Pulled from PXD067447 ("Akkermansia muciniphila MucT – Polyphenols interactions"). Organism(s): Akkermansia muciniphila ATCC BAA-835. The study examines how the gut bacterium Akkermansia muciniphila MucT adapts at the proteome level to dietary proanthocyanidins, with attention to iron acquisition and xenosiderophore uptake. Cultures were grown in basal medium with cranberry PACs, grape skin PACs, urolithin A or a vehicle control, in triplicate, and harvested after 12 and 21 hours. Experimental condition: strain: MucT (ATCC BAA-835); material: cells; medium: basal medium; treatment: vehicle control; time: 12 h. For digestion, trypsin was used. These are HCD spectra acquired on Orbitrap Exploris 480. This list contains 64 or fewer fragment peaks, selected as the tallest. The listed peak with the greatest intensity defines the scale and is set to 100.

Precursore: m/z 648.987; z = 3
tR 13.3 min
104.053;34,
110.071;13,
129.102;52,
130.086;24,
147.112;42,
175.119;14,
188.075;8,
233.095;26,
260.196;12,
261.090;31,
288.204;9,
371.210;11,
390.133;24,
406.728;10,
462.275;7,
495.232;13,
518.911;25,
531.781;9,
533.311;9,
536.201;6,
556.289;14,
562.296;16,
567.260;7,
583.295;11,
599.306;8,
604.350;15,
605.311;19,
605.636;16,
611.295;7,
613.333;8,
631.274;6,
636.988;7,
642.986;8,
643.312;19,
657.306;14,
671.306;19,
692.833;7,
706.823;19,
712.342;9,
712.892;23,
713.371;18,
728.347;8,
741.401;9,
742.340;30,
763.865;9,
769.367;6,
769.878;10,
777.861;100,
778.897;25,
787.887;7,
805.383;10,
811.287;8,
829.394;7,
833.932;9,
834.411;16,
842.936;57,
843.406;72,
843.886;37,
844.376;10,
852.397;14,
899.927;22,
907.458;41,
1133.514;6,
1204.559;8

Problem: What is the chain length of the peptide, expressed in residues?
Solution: Length: 17 residues.

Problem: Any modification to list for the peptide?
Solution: Nope.

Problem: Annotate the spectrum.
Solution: y1+ (147.112); y2+ (260.196); y4+ (462.275); y5+ (533.311); y6+ (604.350); y7+ (741.401); y7++ (371.210); y8++ (406.728); y11++ (613.333); y13++ (712.892); y15++ (842.936); y15+++ (562.296); y16++ (907.458); y16+++ (605.311); b2+ (261.090); b3+ (390.133); b9+ (1133.514); b9++ (567.260); b10+ (1204.559); b11++ (671.306); b12++ (706.823); b13++ (742.340); b14++ (777.861); b16++ (899.927); y1-H2O+ (129.102); y1-NH3+ (130.086); y15-H2O++ (833.932); y15-NH3++ (834.411); a2+ (233.095); parent-H2O+++ (642.986); parent-NH3+++ (643.312); Imm-M (104.053); Imm-H (110.071)

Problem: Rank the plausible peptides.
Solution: MEEMKARQEAHAAAMIK, probability 99%